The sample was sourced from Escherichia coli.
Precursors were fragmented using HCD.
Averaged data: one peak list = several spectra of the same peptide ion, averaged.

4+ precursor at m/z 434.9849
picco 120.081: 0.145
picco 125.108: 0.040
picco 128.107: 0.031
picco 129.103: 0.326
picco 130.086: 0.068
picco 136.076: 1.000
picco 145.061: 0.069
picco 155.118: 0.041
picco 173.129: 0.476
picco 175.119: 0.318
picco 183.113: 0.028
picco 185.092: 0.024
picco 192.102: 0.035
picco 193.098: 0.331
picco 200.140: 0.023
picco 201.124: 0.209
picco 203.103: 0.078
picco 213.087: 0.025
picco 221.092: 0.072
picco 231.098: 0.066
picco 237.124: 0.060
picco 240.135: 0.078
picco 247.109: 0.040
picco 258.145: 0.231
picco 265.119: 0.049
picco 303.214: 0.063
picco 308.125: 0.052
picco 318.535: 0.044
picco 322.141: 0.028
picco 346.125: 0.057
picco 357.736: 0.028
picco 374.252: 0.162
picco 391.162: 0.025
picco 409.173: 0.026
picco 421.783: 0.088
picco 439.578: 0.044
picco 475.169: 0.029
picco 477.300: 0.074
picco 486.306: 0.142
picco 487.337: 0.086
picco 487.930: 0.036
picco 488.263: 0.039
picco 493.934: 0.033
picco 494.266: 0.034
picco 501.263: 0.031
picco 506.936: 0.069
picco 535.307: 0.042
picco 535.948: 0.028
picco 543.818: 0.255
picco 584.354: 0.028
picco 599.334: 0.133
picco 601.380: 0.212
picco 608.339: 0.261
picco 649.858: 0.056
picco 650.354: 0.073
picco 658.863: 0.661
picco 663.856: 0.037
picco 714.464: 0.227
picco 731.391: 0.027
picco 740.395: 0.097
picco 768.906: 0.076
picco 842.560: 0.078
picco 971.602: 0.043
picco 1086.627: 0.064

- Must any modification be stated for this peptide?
  No modifications to list.

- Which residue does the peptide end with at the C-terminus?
  Arginine, i.e. R.

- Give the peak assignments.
  136.076 → Imm-Y
145.061 → internal SG
173.129 → a_2
175.119 → y_1
183.113 → b_2-H2O
193.098 → internal GY-CO
200.140 → internal AK
201.124 → b_2
203.103 → internal TE-CO
213.087 → internal TE-H2O
221.092 → internal GY
231.098 → internal TE
237.124 → internal YT-CO
240.135 → b_3-H2O
247.109 → internal YT-H2O
258.145 → b_3
265.119 → internal YT
303.214 → y_2
308.125 → internal SGY
322.141 → internal GYT
346.125 → internal TED
357.736 → y_6^2
374.252 → y_3
409.173 → internal SGYT
421.783 → y_7^2
439.578 → y_11^3
475.169 → internal TEDE
477.300 → y_8-H2O^2
486.306 → y_8^2
487.337 → y_4
493.934 → y_12^3
494.266 → y_12^3 isotope
535.307 → y_9-NH3^2
543.818 → y_9^2
584.354 → y_5-NH3
599.334 → y_10-H2O^2
601.380 → y_5
608.339 → y_10^2
649.858 → y_11-H2O^2
650.354 → y_11-NH3^2
658.863 → y_11^2
714.464 → y_6
731.391 → y_12-H2O^2
740.395 → y_12^2
768.906 → y_13^2
842.560 → y_7
971.602 → y_8
1086.627 → y_9

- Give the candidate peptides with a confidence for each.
  LSGYTEDEKLNIAKR
Posterior probability: 0.99
Runners-up: none